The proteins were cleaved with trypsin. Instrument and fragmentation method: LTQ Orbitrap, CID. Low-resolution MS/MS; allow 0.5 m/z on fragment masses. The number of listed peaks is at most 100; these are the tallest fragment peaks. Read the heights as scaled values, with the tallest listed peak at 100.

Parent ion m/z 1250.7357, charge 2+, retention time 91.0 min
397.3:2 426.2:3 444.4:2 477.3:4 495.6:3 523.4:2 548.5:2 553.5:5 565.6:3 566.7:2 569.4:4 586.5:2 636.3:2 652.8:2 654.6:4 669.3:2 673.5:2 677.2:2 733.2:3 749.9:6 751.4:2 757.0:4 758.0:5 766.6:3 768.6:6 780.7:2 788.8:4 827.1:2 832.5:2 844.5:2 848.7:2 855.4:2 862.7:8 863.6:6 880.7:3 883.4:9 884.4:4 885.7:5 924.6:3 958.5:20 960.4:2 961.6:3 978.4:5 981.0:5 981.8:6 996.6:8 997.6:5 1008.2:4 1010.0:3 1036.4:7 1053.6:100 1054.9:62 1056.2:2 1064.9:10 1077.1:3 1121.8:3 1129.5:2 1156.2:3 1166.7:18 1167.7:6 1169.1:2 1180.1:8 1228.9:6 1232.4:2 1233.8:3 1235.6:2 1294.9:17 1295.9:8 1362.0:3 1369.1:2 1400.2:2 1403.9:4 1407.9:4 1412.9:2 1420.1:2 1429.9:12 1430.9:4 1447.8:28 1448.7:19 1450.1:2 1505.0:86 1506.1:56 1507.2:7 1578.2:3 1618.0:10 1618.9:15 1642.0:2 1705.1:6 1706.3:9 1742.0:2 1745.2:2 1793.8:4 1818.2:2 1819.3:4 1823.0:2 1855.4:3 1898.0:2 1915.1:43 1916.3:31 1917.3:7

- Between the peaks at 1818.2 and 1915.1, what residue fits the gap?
  Observed 96.9, residue mass 97.1, matched to proline (P).

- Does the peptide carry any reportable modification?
  No, there is none to report.

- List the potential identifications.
  AATENVPLSLPIKIPAGALQEIVR - 99%

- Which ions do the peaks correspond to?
  b6-NH3 569.4
b9 883.4
b9 iso1 884.4
y18^2+ 958.5
b10 996.6
b10 iso1 997.6
y10 1053.6
y20^2+ 1064.9
y11 1166.7
y11 iso1 1167.7
y22^2+ 1180.1
y12 1294.9
y12 iso1 1295.9
y13 1407.9
b14-H2O 1429.9
b14 1447.8
b14 iso1 1448.7
y14 1505.0
y14 iso1 1506.1
y15 1618.0
y16 1705.1
y17 1818.2
y18 1915.1
y18 iso1 1916.3

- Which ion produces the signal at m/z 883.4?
  What appears at m/z 883.4 is b9, namely the first 9 residues (AATENVPLS), charge 1+.

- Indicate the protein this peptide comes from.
  Tyrosinase (GGE66_006743, A0A7W7E3W6, Rhizobium leguminosarum), residues 346 to 369.